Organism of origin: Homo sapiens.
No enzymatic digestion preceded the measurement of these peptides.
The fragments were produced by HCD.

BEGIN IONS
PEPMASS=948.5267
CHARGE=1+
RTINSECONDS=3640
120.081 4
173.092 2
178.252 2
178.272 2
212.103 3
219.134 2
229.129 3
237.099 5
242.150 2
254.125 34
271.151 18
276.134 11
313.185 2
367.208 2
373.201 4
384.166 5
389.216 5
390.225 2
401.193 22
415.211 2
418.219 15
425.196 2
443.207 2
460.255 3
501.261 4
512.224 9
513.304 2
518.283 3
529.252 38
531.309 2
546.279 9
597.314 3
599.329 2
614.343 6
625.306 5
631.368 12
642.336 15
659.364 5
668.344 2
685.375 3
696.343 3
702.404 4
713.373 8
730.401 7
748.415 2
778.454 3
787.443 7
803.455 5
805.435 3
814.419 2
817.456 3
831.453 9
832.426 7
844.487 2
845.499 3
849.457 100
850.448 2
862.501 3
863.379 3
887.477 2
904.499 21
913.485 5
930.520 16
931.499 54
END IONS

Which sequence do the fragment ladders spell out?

The uncharged mass of the precursor at m/z 948.5267 (1+) is 947.519 Da.

b ladder as read from the N-terminus, with a proton (1.007) as the base:
b2 271.151: +270.144 = perhaps N + R (order unknown)
b3 418.219: +147.068 = F
b4 546.279: +128.060 = Q
b5 659.364: +113.085 = L/I
b6 730.401: +71.037 = A
b7 831.453: +101.052 = T
Gap from the last b ion to MH+ - H2O: 99.06 = V

Putting the steps together: (270.144 Da)FQLATV. This is not a full sequence. Read L as L or I.

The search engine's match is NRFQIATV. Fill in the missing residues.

- NR: calculated 270.144, observed 270.144
Whole peptide: calculated 947.519 Da, measured 947.519.

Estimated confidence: very high
Peak identities: 120.081 is F immonium; 219.134 is y(2); 271.151 is b(2); 313.185 is int. QIA; 389.216 is int. FQI; 390.225 is a(3); 418.219 is b(3); 460.255 is int. FQIA; 513.304 is y(5)-H2O; 518.283 is a(4); 529.252 is b(4)-NH3; 531.309 is y(5); 546.279 is b(4); 631.368 is a(5); 642.336 is b(5)-NH3; 659.364 is b(5); 702.404 is a(6); 713.373 is b(6)-NH3; 730.401 is b(6); 803.455 is a(7); 814.419 is b(7)-NH3; 817.456 is y(7)-NH3; 831.453 is b(7); 930.520 is p-H2O; 931.499 is p-NH3